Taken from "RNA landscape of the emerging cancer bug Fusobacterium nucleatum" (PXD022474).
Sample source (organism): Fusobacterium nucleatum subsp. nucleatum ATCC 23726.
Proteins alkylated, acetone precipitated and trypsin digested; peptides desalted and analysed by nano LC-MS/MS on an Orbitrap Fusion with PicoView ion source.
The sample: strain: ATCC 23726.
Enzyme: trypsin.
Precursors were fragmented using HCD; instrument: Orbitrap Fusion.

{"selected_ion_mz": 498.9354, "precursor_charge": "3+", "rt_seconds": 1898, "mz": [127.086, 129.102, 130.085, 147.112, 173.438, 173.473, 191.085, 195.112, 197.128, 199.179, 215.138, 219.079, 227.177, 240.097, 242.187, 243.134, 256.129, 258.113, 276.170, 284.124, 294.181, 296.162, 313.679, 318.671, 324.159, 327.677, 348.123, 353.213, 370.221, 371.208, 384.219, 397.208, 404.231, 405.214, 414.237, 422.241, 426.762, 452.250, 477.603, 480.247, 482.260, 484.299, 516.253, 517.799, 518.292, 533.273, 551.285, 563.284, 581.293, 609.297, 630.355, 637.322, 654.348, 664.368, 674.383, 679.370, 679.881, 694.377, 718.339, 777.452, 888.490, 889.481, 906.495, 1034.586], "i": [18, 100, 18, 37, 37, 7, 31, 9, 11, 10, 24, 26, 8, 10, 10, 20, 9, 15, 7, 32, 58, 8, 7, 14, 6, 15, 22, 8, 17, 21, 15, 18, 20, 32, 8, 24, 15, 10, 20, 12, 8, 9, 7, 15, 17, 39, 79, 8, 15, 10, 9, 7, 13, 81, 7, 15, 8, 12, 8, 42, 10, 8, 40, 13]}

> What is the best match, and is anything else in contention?
1. M[Oxidation]AEIKELLEQFK 0.99

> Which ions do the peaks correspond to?
- y1-H2O, 129.10
- y1-NH3, 130.09
- y1, 147.11
- a2, 191.09
- int LL-CO, 199.18
- int EI-CO, 215.14
- b2, 219.08
- int LL, 227.18
- int IK, 242.19
- int EI, 243.13
- y2-H2O, 276.17
- b3-CH4SO, 284.12
- y2, 294.18
- b3, 348.12
- b4-CH4SO, 397.21
- y3-H2O, 404.23
- y3-NH3, 405.21
- y3, 422.24
- prec-CH4SO 3+, 477.60
- y8 2+, 517.80
- y4-H2O, 533.27
- y4, 551.29
- y10-NH3 2+, 630.36
- b6-CH4SO, 654.35
- y5, 664.37
- y11 2+, 674.38
- b6, 718.34
- y6, 777.45
- y7-H2O, 888.49
- y7, 906.50
- y8, 1034.59

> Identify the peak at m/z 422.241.
The ion y3 accounts for m/z 422.241: the last 3 residues (QFK), charge 1+.

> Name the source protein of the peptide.
2-hydroxyglutaryl-CoA dehydratase D-component (hgdB, D5RC19), residues 1 to 12.

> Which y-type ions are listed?
y1, y2, y3, y4, y5, y6, y7, y8 and y11.

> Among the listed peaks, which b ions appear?
b2, b3 and b6.